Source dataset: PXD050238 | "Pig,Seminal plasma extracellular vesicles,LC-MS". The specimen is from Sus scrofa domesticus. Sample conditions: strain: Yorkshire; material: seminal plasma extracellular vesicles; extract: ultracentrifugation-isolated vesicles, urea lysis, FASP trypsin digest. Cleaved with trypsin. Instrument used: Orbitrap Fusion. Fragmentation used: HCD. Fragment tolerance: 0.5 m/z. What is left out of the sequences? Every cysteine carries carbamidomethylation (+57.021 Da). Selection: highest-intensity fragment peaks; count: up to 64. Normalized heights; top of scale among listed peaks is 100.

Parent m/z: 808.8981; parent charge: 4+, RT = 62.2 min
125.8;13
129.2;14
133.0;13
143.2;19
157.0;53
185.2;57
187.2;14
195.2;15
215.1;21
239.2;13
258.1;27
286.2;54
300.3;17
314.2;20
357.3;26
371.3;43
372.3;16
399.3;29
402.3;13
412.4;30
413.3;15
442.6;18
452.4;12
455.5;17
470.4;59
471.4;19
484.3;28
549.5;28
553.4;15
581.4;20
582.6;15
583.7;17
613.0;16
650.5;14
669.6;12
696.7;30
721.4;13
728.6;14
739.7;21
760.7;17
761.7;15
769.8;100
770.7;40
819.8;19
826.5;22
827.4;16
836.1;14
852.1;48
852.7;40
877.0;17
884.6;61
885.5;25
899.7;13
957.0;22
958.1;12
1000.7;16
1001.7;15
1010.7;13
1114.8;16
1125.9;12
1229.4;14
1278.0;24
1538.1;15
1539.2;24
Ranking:
#1 AIVDALPPPCESACTIPTDVDKWFHHQK - very likely
Elemental formula: C144H218N38O43S2; Calculated monoisotopic mass: 3231.5481 Da; Precursor mass error: +4.7 ppm; Matched intensity: 39%; Backbone bonds with an ion: 13 of 27; Precursor neutral mass: 3231.563 Da; Stretches of unproven order: A1-I2, V3-D4, P9-I16, P17-D19, K22-W23, H26-K28
Peak assignments:
125.8;13 "unassigned"
129.2;14 "unassigned"
133.0;13 "unassigned"
143.2;19 "unassigned"
157.0;53 "a2"
185.2;57 "b2"
187.2;14 "unassigned"
195.2;15 "unassigned"
215.1;21 "unassigned"
239.2;13 "unassigned"
258.1;27 "unassigned"
286.2;54 "unassigned"
300.3;17 "unassigned"
314.2;20 "unassigned"
357.3;26 "unassigned"
371.3;43 "a4"
372.3;16 "unassigned"
399.3;29 "b4"
402.3;13 "unassigned"
412.4;30 "y3"
413.3;15 "unassigned"
442.6;18 "unassigned"
452.4;12 "b5-H2O"
455.5;17 "unassigned"
470.4;59 "b5"
471.4;19 "b5 isotope"
484.3;28 "unassigned"
549.5;28 "y4"
553.4;15 "unassigned"
581.4;20 "unassigned"
582.6;15 "unassigned"
583.7;17 "b6"
613.0;16 "y9 2+"
650.5;14 "unassigned"
669.6;12 "unassigned"
696.7;30 "y5"
721.4;13 "unassigned"
728.6;14 "unassigned"
739.7;21 "unassigned"
760.7;17 "unassigned"
761.7;15 "unassigned"
769.8;100 "y12 2+"
770.7;40 "unassigned"
819.8;19 "y20 3+"
826.5;22 "unassigned"
827.4;16 "unassigned"
836.1;14 "unassigned"
852.1;48 "y21 3+"
852.7;40 "unassigned"
877.0;17 "unassigned"
884.6;61 "unassigned"
885.5;25 "unassigned"
899.7;13 "unassigned"
957.0;22 "unassigned"
958.1;12 "unassigned"
1000.7;16 "unassigned"
1001.7;15 "unassigned"
1010.7;13 "y7"
1114.8;16 "unassigned"
1125.9;12 "y8"
1229.4;14 "unassigned"
1278.0;24 "unassigned"
1538.1;15 "y12"
1539.2;24 "unassigned"